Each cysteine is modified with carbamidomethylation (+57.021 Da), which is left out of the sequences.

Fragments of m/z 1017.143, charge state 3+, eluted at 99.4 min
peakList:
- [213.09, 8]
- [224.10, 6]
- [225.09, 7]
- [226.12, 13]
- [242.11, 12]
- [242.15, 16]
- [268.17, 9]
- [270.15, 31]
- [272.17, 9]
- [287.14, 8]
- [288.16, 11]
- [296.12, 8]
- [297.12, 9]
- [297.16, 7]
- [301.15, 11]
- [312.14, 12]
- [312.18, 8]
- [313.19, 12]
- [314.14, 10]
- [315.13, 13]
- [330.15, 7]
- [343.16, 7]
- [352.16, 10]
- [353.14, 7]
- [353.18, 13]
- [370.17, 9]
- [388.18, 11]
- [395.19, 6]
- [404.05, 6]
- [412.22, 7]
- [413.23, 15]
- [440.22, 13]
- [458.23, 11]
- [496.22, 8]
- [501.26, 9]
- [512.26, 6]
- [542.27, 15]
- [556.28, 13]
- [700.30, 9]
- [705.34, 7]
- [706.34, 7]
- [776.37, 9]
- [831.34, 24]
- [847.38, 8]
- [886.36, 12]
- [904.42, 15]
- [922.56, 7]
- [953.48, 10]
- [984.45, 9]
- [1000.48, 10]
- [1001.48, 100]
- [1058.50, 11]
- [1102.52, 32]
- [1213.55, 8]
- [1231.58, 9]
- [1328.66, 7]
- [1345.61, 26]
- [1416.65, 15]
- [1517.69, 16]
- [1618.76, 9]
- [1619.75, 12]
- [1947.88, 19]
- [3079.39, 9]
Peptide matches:
* SSLSTAQLQADPTMTTANETPGAAYETHR [0.99]
Mods: none
Calculated mass: 3048.4095 Da
Matched intensity: 65%
Source protein: Uncharacterized protein (CHLRE_12g538050v5, A0A2K3D5A7)
Species: Chlamydomonas reinhardtii
Ions assigned:
- y9, 1001.48
- b11, 1102.52
- b3-H2O, 270.15
- y12, 1345.61
- b19, 1947.88
- internal QL, 242.15
- y14, 1517.69
- y4, 542.27
- y13, 1416.65
- y3, 413.23
- y8, 904.42
- internal QAD, 315.13
- internal PGA, 226.12
- internal AQL, 313.19
- y15 isotope, 1619.75
- internal PTM-H2O, 312.14
- internal STAQ, 388.18
- b3, 288.16
- internal TAQ, 301.15
- b5-H2O, 458.23
- internal DPT, 314.14
- y15, 1618.76
- y11, 1231.58
- y6, 776.37
- y9-NH3, 984.45
- y11-H2O, 1213.55
- internal DP, 213.09
- y2, 312.18
- internal TAN, 287.14
- internal DPT-H2O, 296.12
- y5, 705.34
- internal PGAA, 297.16
- internal PTM, 330.15

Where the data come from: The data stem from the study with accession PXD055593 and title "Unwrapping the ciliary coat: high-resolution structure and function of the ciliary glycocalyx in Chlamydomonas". Derived from Chlamydomonas reinhardtii. Recorded for this sample: strain: M32; genotype: wild type; material: isolated cilia. Peptides were generated by digestion with trypsin. MS instrument: Q Exactive HF | fragmentation: HCD.